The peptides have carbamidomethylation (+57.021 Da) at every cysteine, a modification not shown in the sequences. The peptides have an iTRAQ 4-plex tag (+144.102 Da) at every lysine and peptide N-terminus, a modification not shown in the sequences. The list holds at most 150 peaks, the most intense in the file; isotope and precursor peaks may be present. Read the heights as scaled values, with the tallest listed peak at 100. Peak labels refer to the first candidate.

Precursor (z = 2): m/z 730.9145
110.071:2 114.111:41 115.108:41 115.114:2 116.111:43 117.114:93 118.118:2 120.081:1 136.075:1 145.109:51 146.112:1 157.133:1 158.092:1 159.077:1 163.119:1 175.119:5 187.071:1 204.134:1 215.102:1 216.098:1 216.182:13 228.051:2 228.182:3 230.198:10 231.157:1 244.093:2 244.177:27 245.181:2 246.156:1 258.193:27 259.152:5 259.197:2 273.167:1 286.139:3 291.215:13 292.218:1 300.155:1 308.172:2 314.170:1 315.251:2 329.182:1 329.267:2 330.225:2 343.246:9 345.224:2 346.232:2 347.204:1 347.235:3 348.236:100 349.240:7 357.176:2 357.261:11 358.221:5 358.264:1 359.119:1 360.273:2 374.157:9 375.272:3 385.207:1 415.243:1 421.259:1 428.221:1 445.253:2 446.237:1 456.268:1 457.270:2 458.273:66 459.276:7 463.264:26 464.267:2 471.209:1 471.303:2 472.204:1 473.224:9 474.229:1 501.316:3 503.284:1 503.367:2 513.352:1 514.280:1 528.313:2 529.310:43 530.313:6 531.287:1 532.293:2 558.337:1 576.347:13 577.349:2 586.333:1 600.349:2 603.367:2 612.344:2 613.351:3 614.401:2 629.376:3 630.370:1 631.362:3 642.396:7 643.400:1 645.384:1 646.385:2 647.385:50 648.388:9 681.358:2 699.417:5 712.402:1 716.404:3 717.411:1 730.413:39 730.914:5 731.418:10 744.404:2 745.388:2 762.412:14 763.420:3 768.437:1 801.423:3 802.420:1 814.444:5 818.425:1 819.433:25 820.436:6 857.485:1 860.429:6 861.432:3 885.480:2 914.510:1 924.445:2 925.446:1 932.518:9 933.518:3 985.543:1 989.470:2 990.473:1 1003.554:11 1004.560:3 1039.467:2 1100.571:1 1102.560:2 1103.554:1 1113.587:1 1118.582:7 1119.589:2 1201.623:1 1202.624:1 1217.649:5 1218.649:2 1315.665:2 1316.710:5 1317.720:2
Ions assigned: 348.236 y2, 117.114 tag reporter, 458.273 b3, 145.109 tag ion, 647.385 y5, 529.310 b4, 116.111 tag reporter, 114.111 tag reporter, 115.108 tag reporter, 244.177 b1, 463.264 y3, 819.433 y7, 762.412 y6, 576.347 y4, 216.182 a1, 291.215 y1, 1003.554 y9, 343.246 b2, 648.388 y5 13C, 932.518 y8, 642.396 b5, 459.276 b3 13C, 1118.582 y10, 349.240 y2 13C, 820.436 y7 13C, 530.313 b4 13C, 1217.649 y11, 730.914 precursor++, 814.444 b7, 699.417 b6, 801.423 y7-H2O, 286.139 int(VDA), 501.316 a4, 629.376 y5-H2O, 763.420 y6 13C, 933.518 y8 13C, 1004.560 y9 13C, 614.401 a5, 330.225 y2-H2O, 115.114 tag reporter, 745.388 y6-NH3, 885.480 b8, 577.349 y4 13C, 464.267 y3 13C, 1119.589 y10 13C, 315.251 a2, 357.176 int(DALG), 744.404 y6-H2O, 118.118 tag reporter 13C, 445.253 y3-H2O, 244.093 int(GN[Deamidated]A), 1218.649 y11 13C, 245.181 b1 13C, 159.077 int(DA-CO), 643.400 b5 13C, 985.543 y9-H2O, 215.102 int(VD), 300.155 int(DAL), 1100.571 y10-H2O, 292.218 y1 13C, 1113.587 b10, 558.337 y4-H2O, 446.237 y3-NH3, 187.071 int(DA), 857.485 a8, 146.112 tag ion 13C, 914.510 y8-H2O, 802.420 y7-H2O 13C
Ranked matches:
1. VVDALGN[Deamidated]AIDGK (very high)
Modifications: deamidation on N7 | Calculated mass: 1459.8126 Da | Matched intensity: 77% | Protein's organism: Mus musculus | Order not shown by the fragments: none

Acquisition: Species: Mus musculus. Cleaved with trypsin. The measurements were made on Q Exactive.